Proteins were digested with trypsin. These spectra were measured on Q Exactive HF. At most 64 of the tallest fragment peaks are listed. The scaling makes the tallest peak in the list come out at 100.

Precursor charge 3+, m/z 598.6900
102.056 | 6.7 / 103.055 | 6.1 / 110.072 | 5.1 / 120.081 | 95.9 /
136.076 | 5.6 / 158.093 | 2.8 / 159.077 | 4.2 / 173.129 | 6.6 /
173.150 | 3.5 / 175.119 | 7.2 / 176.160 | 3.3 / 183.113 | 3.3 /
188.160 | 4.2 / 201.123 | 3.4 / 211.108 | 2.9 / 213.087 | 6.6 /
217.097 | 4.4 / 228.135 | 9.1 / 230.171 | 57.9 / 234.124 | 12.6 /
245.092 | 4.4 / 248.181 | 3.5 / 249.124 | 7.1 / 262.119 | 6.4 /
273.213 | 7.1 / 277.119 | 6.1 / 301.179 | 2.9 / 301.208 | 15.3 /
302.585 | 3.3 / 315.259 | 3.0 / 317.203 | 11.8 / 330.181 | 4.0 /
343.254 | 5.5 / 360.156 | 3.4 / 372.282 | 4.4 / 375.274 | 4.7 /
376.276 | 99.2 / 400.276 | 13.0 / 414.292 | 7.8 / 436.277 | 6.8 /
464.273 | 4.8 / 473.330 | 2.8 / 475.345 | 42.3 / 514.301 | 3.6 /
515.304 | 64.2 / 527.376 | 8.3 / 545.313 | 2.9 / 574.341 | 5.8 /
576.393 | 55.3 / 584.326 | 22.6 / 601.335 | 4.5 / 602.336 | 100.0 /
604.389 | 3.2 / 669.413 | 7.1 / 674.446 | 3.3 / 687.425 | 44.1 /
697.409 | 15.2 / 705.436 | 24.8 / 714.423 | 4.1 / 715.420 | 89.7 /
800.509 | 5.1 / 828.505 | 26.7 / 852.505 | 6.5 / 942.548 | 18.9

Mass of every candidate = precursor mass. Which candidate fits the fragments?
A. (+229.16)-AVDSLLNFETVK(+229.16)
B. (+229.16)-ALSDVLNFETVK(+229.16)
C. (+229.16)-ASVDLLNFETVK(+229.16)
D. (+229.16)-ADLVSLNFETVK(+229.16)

A, which is (+229.16)-AVDSLLNFETVK(+229.16).

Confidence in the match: confident, 99%
Peak assignments: y1 (376.276); y2 (475.345); y3 (576.393); y4 (705.436); y5 (852.505); b1 (301.208); b2 (400.276); b3 (515.304); b4 (602.336); b5 (715.420); b6 (828.505); b7 (942.548); y4-H2O (687.425); b4-H2O (584.326); b5-H2O (697.409); a1 (273.213); a2 (372.282); a4 (574.341); a6 (800.509); int(SL-CO) (173.129); int(SL-H2O) (183.113); int(SL) (201.123); int(LN) (228.135); int(NF-CO) (234.124); int(FE-CO) (249.124); int(NF) (262.119); int(FE) (277.119); imm E (102.056); imm F (120.081); intact tag (230.171)